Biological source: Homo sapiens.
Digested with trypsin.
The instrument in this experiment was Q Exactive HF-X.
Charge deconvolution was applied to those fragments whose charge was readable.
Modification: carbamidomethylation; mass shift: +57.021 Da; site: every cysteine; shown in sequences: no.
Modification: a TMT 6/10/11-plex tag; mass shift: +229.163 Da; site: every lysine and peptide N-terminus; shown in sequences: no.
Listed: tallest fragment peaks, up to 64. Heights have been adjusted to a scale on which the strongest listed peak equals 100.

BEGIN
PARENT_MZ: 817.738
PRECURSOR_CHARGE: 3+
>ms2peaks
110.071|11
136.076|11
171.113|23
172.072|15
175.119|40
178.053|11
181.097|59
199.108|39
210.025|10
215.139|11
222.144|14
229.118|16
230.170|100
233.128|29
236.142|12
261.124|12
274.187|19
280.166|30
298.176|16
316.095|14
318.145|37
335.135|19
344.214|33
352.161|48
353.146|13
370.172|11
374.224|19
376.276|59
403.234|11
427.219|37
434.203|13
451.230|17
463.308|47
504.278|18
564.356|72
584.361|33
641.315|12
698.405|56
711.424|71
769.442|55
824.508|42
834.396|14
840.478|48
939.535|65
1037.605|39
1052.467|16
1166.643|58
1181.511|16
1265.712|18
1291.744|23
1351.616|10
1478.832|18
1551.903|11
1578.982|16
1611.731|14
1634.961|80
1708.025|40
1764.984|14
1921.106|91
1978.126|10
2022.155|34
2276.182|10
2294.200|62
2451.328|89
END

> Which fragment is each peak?
y1+ 175.119, y2+ 274.187, y3+ 403.234, y4+ 504.278, y7+ 834.396, y9+ 1052.467, y10+ 1181.511, y12+ 1351.616, y14+ 1611.731, b2+ 374.224, b4+ 584.361, b5+ 698.405, b6+ 769.442, b7+ 840.478, immonium Y 136.076, whole tag 230.170

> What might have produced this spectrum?
* GSPLNAAPYGIESMSQDTEVR [0.99]

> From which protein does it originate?
Tyrosine-protein phosphatase non-receptor type 1 (PTPN1, P18031), residues 351 to 371.